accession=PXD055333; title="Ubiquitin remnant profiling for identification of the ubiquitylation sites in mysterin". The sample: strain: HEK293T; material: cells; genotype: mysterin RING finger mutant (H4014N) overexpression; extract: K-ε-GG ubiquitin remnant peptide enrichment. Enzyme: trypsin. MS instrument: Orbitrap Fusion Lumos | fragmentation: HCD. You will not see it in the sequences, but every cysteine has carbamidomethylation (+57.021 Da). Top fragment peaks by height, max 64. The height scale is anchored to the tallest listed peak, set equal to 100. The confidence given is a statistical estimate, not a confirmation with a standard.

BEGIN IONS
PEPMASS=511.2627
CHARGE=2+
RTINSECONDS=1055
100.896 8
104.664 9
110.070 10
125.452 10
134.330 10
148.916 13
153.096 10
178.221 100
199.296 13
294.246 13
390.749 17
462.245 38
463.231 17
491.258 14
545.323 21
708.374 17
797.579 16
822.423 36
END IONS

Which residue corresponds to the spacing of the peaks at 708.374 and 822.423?
Here the gap is 114.049, a match for asparagine (N) with its residue mass of 114.043.

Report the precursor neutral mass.
1020.511 Da, where the mass equals 2 times (m/z − 1.00728).

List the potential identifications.
AQNYQK[GG]R [99%]

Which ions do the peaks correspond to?
545.323 → y3
708.374 → y4
822.423 → y5

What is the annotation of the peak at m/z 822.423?
What appears at m/z 822.423 is y5, namely the last 5 residues (NYQKR), charge 1+.

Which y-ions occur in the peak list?
y3, y4 and y5.